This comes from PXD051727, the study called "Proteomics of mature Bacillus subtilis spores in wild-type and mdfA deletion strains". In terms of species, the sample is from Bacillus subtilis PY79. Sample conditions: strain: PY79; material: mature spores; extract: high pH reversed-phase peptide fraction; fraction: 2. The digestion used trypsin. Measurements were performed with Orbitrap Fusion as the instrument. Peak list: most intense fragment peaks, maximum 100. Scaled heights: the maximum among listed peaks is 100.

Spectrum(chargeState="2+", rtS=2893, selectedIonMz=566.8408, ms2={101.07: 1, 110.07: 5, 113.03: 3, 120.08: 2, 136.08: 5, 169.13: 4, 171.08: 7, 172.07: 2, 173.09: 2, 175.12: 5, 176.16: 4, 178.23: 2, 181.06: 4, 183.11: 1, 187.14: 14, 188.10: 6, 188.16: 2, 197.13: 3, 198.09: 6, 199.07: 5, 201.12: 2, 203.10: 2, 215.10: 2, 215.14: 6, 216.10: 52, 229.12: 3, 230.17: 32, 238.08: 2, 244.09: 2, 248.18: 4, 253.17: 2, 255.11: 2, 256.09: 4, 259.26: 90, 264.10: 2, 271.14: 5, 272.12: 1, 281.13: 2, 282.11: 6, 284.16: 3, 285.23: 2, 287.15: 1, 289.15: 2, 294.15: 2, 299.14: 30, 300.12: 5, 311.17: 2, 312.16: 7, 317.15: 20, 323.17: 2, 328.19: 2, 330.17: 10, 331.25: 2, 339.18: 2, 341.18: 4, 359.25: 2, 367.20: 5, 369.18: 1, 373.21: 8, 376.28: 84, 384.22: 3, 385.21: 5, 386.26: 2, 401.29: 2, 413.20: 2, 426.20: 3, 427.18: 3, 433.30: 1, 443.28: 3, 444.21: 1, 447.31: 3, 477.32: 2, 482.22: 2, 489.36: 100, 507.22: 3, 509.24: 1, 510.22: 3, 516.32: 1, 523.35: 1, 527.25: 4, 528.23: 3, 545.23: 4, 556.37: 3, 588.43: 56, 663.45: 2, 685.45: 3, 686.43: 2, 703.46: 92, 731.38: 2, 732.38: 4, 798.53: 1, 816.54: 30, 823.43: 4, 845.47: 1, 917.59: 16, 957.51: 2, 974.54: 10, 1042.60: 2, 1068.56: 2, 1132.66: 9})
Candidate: TNTLDVLK[+229.1629] (prob. 99%)
Mods: a TMT 6/10/11-plex tag on K8
Formula: C47[13C]4H90N11[15N]O16
Monoisotopic mass: 1131.6702 Da
Mass error: -2.8 ppm
Bonds covered: 7 of 7
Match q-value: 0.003
Protein: Putative NAD(P)H nitroreductase YodC (yodC, P81102)
Protein positions: 2-9
Organism: Bacillus subtilis
Observed mass: 1131.667 Da
Order not shown by the fragments: none
Peaks accounted for:
187.14,internal TL-CO
188.10,a2
197.13,internal TL-H2O
198.09,b2-H2O
199.07,b2-NH3
201.12,internal LD-CO
215.10,internal DV
215.14,internal TL
216.10,b2
229.12,internal LD
230.17,tag ion
289.15,a3
299.14,b3-H2O
300.12,b3-NH3
312.16,internal TLD-H2O
317.15,b3
328.19,internal LDV
330.17,internal TLD
359.25,y1-NH3
376.28,y1
413.20,b4-NH3
444.21,internal NTLD
489.36,y2
516.32,y7^2
527.25,b5-H2O
528.23,b5-NH3
588.43,y3
685.45,y4-H2O
686.43,y4-NH3
703.46,y4
798.53,y5-H2O
816.54,y5
917.59,y6